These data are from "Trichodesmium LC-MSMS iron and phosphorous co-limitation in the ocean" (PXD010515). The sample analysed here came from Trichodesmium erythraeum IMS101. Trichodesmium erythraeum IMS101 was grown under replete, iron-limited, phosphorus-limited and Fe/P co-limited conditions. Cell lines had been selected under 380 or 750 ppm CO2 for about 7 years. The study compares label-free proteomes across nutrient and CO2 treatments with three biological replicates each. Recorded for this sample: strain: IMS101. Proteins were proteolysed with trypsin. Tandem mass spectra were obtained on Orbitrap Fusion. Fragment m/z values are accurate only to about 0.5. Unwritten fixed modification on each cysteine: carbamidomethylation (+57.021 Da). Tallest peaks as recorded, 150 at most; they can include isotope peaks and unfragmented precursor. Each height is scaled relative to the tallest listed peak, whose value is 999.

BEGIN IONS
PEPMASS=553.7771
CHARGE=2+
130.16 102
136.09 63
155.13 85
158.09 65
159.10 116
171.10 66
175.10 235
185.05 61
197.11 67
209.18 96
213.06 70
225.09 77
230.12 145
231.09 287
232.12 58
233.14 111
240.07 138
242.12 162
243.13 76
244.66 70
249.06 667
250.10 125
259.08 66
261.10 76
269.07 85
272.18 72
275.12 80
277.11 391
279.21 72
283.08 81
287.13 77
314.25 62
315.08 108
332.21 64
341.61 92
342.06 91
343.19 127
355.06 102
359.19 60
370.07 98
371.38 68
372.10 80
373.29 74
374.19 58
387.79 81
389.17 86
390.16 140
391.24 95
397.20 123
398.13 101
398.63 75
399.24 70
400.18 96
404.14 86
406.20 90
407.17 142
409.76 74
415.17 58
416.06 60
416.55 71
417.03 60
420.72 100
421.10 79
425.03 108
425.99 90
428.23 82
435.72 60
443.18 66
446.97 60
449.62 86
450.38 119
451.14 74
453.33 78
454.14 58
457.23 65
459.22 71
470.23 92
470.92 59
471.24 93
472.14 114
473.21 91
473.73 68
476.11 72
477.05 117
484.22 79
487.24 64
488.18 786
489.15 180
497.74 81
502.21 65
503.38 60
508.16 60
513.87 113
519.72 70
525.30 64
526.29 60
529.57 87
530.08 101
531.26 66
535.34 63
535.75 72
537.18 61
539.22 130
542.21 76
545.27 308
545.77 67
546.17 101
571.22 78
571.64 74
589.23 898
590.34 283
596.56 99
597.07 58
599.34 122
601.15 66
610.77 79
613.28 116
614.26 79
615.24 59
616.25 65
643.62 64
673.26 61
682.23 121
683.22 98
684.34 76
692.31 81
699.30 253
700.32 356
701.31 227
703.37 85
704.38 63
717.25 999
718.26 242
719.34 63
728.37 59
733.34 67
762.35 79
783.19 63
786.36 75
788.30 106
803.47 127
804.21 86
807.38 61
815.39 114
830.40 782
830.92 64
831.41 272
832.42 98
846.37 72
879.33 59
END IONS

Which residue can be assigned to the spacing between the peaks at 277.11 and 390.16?
The separation is 113.05, consistent with leucine or isoleucine (L/I) at residue mass 113.08.

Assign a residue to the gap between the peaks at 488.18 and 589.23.
Measured gap 101.05 versus residue mass 101.05: a match to threonine (T).

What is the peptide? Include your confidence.
EFLQTPSER
Match confidence: 0.99

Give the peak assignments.
y1-NH3 = 158.09; y1 = 175.10; a2 = 249.06; b2-H2O = 259.08; b2 = 277.11; y2-NH3 = 287.13; b3-H2O = 372.10; b3 = 390.16; y4-H2O = 470.23; y4 = 488.18; y4 13C = 489.15; y5-H2O = 571.22; y5 = 589.23; y5 13C = 590.34; b6-NH3 or y6-H2O = 699.30; y6-NH3 = 700.32; y6 = 717.25; y6 13C = 718.26; b7-NH3 = 786.36; y7 = 830.40

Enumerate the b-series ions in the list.
b2 and b3.

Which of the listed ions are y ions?
y1, y4, y5, y6 and y7.